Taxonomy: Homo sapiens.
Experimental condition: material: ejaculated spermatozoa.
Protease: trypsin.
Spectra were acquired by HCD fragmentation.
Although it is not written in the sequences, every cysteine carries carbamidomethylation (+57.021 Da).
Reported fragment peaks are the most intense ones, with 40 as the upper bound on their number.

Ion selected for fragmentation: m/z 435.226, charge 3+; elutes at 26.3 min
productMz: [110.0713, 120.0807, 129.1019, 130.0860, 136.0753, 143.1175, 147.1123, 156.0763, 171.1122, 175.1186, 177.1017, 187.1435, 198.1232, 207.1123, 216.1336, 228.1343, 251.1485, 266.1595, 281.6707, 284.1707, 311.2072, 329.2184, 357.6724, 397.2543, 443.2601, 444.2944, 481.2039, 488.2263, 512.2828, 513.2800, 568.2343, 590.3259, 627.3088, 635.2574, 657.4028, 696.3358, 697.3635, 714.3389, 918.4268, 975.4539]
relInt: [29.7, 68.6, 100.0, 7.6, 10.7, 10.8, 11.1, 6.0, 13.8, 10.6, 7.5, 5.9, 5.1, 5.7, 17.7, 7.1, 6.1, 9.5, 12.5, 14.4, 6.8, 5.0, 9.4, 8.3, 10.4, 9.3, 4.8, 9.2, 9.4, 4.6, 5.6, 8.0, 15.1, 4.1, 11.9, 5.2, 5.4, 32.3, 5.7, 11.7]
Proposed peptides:
- SKLGGFSDDLHK: 99%
Elemental formula: C57H90N16O19
Calculated mass: 1302.6568 Da
Bond coverage: 10 of 11
Protein match: Ciliary microtubule associated protein 1A (CIMAP1A, Q96PU9)
Fragment assignments: {"imm H": 110.0713, "imm F": 120.0807, "y(1)-H2O": 129.1019, "y(1)-NH3": 130.0860, "int LG-CO": 143.1175, "y(1)": 147.1123, "int LG": 171.1122, "b(2)-H2O": 198.1232, "b(2)": 216.1336, "int LGG": 228.1343, "int LH": 251.1485, "y(2)-H2O": 266.1595, "y(2)": 284.1707, "b(3)-H2O": 311.2072, "b(3)": 329.2184, "y(6) 2+": 357.6724, "y(3)": 397.2543, "b(5)": 443.2601, "int DDLH": 481.2039, "y(9) 2+": 488.2263, "y(4)": 512.2828, "b(6)": 590.3259, "y(5)": 627.3088, "y(6)-H2O": 696.3358, "y(6)": 714.3389, "y(8)": 918.4268, "y(9)": 975.4539}